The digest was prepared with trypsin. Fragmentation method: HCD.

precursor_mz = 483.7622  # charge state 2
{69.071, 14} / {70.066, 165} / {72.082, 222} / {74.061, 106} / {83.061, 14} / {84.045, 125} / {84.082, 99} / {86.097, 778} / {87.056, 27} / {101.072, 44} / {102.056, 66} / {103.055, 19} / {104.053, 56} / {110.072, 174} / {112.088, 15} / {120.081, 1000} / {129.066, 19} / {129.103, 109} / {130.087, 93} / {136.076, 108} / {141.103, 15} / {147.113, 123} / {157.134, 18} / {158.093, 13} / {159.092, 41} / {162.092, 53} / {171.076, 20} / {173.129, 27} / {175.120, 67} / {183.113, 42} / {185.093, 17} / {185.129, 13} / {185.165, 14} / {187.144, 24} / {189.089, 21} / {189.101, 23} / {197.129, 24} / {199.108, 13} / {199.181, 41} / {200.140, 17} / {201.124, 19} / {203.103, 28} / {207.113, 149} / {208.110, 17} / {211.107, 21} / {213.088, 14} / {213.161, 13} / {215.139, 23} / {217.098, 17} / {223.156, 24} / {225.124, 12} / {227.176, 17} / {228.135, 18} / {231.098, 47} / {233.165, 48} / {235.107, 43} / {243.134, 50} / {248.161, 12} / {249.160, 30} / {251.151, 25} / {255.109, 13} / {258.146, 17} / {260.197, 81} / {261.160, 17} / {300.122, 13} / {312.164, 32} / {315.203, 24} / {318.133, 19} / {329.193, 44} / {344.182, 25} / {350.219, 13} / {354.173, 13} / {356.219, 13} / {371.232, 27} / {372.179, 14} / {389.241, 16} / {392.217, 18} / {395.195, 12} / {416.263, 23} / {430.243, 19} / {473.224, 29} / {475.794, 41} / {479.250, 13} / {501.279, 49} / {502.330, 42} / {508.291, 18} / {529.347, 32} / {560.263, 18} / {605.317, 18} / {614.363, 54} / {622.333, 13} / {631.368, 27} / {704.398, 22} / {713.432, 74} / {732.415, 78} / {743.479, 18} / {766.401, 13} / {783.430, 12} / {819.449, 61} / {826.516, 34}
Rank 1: FSTELELK [0.99]
Modifications: none; Chemical formula: C44H71N9O15; Calculated mass: 965.5070 Da; Share of listed intensity explained: 60%; Bond coverage: 7 of 7; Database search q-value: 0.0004; Order taken from the database: none
Labelled peaks:
- T immonium, 74.061
- E-18 immonium, 84.045
- K-17 immonium, 84.082
- L/I immonium, 86.097
- E immonium, 102.056
- F immonium, 120.081
- y(1)-18, 129.103
- y(1)-17, 130.087
- y(1), 147.113
- int(ST-18), 171.076
- int(ST), 189.089
- int(TE-28), 203.103
- a(2), 207.113
- int(TE-18), 213.088
- int(EL-28), 215.139
- b(2)-18, 217.098
- int(EL-18), 225.124
- int(TE), 231.098
- b(2), 235.107
- int(EL), 243.134
- y(2), 260.197
- int(STE-18), 300.122
- int(STE), 318.133
- int(TEL), 344.182
- int(LEL), 356.219
- y(3)-18, 371.232
- int(ELE), 372.179
- y(3), 389.241
- int(TELE), 473.224
- y(4), 502.330
- y(5), 631.368
- y(6), 732.415
- y(7), 819.449
Another precursor seems to contribute: LNGTVHLVIATPGR (3+, m/z 483.29): y(1) 175.120, b(2) 228.135, y(3) 329.193, y(4) 430.243, y(5) 501.279, y(6) 614.363, b(6) 622.333, y(7) 713.432, y(8) 826.516